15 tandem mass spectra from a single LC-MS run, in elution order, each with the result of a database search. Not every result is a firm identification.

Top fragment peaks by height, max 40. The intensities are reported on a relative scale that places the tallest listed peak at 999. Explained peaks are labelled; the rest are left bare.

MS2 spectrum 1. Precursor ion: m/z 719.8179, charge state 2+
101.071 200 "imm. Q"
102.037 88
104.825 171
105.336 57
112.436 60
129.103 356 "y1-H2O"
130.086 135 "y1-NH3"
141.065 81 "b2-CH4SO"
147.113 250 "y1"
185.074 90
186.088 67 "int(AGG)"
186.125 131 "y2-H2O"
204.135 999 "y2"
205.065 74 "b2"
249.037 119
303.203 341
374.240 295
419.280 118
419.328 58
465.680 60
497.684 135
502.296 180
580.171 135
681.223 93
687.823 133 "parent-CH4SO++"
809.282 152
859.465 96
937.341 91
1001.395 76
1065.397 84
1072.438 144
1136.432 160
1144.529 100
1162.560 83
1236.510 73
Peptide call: GM[Oxidation]VQGM[Oxidation]EDIAGGGGK
Posterior probability: 0.25
Alternative assignments: other (prob. 0.75)

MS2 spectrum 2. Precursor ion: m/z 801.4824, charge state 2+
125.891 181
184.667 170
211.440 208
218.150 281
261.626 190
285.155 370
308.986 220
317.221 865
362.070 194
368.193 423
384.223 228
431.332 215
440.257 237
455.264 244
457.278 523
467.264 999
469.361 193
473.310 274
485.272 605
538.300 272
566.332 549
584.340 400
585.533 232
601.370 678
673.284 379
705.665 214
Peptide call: no reliable match

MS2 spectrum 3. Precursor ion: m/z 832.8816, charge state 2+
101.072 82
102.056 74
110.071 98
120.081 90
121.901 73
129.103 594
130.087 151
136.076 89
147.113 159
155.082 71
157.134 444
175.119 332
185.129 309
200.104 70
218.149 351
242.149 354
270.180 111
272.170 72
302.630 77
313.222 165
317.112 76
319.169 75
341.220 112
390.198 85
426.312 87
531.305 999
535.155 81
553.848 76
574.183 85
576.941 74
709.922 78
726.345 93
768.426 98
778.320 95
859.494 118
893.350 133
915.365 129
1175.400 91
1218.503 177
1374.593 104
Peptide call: no reliable match

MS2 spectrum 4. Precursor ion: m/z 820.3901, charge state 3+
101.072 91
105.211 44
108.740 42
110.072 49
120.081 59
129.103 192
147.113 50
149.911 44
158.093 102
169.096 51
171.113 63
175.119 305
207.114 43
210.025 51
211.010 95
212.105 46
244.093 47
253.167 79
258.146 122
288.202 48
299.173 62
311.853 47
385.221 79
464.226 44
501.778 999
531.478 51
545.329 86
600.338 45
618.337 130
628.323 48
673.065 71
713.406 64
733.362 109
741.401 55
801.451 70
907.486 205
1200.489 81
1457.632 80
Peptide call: no reliable match

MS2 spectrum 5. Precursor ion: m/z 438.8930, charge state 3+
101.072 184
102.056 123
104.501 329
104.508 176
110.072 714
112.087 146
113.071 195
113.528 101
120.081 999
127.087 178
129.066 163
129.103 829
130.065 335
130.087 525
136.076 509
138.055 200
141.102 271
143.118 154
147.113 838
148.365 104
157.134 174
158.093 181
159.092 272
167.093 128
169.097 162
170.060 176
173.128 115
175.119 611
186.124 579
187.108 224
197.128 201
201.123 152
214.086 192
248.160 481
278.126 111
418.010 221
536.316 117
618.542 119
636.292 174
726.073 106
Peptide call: no reliable match

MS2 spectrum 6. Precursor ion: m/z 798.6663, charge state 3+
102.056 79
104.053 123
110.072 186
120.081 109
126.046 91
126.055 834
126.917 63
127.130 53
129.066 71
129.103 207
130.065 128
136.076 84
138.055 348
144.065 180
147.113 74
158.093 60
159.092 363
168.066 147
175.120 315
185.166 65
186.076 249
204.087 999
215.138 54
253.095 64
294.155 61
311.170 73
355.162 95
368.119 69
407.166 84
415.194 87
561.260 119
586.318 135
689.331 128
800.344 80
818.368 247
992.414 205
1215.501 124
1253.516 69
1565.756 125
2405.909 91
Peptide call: no confident match

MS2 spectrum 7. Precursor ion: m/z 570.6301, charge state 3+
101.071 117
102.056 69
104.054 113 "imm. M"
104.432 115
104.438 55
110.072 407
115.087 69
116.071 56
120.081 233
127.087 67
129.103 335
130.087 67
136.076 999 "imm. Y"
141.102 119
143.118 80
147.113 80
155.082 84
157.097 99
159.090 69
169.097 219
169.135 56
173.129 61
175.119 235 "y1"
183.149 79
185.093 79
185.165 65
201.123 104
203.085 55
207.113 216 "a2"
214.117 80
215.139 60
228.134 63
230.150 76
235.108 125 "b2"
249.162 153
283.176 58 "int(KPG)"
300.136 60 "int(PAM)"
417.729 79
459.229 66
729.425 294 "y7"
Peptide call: YASPAMMTKPGITVSR
Posterior probability: 0.45
Alternative assignments: other (prob. 0.55)

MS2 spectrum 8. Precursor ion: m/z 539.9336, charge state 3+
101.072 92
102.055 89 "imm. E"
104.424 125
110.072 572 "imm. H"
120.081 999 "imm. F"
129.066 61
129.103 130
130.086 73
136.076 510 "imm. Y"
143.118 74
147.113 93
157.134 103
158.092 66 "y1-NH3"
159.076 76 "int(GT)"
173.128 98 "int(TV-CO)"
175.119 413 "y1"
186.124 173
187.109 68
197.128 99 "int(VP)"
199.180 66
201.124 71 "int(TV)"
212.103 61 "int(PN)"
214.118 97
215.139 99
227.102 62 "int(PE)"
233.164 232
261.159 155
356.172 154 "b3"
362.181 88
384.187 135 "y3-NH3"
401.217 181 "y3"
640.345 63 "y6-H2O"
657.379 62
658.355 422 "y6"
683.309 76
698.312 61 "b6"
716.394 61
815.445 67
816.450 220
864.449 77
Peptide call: FAHMPNYVGTVPER
Posterior probability: 0.90
Intensity explained: 64%
Source protein: Transglutaminase-like protein (L490_4998, A0ABR4RFG9)
Position in protein: 180-193

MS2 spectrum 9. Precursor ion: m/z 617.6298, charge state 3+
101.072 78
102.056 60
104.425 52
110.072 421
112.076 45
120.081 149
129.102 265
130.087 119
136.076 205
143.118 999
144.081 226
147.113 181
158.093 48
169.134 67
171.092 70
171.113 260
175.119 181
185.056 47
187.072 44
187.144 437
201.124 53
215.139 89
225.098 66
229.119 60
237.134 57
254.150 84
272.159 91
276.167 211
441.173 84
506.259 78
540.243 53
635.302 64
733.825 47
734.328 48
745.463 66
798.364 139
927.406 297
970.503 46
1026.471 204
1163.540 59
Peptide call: no confident match

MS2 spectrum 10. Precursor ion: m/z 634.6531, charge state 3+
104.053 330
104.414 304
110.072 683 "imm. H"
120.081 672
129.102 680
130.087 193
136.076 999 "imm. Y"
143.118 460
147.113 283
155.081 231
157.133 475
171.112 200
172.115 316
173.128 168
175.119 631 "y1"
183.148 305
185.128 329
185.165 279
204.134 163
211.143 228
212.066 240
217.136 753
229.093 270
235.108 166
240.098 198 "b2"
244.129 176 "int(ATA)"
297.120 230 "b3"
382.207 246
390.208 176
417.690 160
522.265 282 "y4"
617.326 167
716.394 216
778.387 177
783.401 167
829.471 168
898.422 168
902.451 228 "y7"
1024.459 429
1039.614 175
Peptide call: [Gln->pyro-Glu]-QQGIATAALYHKDYPSR
Posterior probability: 0.30
Alternative assignments: other (prob. 0.70)

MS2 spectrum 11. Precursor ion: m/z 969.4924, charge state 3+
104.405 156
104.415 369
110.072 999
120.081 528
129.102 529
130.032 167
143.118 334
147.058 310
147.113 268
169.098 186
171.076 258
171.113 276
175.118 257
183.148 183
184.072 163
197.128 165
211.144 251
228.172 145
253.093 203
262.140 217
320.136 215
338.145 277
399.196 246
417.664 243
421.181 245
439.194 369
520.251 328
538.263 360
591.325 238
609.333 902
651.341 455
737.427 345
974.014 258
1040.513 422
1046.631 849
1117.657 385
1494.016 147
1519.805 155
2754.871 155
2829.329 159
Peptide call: unknown

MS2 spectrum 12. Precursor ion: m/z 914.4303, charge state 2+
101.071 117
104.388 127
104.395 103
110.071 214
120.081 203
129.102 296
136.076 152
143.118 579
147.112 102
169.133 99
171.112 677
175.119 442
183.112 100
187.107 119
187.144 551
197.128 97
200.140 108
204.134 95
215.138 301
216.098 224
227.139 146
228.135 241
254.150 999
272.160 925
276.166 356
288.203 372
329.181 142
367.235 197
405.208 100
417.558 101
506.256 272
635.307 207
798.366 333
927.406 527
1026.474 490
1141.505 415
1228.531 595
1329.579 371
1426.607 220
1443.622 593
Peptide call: none found

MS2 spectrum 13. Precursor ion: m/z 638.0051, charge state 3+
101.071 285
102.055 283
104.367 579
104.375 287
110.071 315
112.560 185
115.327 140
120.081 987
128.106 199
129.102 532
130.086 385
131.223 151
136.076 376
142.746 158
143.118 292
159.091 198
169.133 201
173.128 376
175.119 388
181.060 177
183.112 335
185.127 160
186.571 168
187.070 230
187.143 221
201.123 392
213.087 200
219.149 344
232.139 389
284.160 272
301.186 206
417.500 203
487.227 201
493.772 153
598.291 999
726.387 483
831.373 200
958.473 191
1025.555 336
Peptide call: no confident match

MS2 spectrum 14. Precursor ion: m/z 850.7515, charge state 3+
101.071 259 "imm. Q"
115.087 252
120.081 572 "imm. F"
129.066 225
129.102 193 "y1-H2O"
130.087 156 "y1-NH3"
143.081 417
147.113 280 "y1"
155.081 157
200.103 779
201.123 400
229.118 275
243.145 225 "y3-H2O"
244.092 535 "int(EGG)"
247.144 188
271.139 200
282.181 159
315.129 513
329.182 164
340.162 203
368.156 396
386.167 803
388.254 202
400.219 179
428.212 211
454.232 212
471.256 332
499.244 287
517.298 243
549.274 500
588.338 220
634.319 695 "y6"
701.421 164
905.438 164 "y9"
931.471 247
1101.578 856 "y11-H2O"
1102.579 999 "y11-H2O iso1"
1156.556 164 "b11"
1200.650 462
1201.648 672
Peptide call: ASQDGDRVVLDFAGTIDGVPFEGGK
Posterior probability: 0.60
Alternative assignments: other (prob. 0.40)
Likely co-fragmented peptide: AAGADIVGLDDLAEQIK [z=2] - b2 143.081, b3 200.103, b4 271.139, b5 386.167, y3 388.254, y4 517.298, y5 588.338, y6 701.421, y8 931.471, y11 1200.650

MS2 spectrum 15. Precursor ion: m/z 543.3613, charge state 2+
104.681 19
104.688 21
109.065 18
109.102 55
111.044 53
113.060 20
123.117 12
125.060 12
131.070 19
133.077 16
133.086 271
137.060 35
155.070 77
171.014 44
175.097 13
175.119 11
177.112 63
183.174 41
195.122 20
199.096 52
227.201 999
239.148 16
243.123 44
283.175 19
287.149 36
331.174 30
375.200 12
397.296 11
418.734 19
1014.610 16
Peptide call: unknown

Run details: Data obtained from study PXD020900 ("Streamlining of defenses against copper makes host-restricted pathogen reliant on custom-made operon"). The sample under study is from Bordetella bronchiseptica. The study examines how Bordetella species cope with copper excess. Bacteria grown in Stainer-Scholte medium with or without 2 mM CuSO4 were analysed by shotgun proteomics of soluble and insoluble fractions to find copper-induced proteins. Protease: trypsin. Mass spectrometer used: Q Exactive.